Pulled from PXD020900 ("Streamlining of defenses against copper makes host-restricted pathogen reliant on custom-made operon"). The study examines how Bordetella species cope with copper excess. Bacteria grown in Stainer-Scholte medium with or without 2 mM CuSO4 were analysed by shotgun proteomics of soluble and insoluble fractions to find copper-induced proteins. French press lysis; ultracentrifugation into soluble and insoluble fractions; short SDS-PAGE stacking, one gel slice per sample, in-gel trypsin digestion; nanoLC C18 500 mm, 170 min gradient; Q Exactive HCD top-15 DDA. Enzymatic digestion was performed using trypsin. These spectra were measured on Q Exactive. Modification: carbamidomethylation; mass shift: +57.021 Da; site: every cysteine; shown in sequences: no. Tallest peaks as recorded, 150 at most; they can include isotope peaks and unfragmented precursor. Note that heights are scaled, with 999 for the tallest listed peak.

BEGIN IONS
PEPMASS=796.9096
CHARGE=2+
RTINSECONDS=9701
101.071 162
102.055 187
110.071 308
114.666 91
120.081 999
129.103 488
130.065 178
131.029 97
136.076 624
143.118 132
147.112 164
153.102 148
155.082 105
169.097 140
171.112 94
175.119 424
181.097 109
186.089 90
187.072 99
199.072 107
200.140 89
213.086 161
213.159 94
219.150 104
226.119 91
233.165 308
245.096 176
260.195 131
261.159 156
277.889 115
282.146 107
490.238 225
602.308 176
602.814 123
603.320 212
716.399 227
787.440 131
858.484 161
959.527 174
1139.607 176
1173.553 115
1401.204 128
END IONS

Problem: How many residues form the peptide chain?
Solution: 14 amino acid residues.

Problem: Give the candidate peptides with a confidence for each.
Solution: FLEPM[+15.9949]TAAILSNNR - 0.99

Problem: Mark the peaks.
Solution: y1 175.119; y4 490.238; y5 603.320; y6 716.399; y7 787.440; y8 858.484; y9 959.527; y11 2+ 602.308; b2 261.159; a2 233.165; immonium E 102.055; immonium F 120.081; y11 2+ isotope 602.814

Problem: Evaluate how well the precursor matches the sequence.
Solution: m/z (calc) = 796.9087; error = +1.1 ppm.

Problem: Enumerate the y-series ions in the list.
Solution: y1, y4, y5, y6, y7, y8, y9 and y11.

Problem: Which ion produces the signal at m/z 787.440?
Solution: The peak at m/z 787.440 belongs to y7, i.e. the last 7 residues (AILSNNR), charge 1+.

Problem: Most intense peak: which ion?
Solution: The identity of the m/z 120.081 peak is immonium F: the immonium ion of phenylalanine.